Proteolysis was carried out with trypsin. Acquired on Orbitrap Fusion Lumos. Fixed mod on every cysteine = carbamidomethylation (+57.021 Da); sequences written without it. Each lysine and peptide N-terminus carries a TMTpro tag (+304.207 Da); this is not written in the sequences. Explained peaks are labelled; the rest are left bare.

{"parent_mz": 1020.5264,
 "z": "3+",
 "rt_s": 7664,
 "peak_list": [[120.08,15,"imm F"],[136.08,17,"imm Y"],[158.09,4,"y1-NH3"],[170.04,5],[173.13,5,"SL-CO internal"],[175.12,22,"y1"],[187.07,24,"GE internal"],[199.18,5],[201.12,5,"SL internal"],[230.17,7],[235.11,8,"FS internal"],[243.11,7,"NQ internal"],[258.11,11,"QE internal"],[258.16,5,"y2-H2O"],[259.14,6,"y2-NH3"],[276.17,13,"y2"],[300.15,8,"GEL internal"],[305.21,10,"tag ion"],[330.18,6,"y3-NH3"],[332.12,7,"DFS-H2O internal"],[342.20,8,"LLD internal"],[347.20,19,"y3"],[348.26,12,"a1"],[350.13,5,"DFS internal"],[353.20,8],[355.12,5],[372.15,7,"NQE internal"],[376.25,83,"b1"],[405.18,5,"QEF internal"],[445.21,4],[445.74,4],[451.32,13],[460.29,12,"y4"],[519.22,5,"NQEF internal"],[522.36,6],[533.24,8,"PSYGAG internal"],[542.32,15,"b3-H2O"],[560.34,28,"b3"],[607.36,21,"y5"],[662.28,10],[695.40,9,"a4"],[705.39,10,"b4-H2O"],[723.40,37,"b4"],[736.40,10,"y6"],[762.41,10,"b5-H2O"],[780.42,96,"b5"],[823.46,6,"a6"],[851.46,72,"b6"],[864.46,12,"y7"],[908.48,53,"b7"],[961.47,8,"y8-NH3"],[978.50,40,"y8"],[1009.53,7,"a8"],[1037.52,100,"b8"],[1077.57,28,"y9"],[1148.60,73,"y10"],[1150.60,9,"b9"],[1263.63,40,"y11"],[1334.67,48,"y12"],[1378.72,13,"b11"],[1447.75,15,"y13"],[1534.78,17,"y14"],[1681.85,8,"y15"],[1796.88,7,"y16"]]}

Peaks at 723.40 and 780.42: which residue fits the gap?
A residue mass of 57.02, that of glycine (G), matches the observed gap of 57.02.

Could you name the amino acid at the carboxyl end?
Arginine (R)

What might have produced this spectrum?
  APSYGAGELLDFSLADAVNQEFLATR - high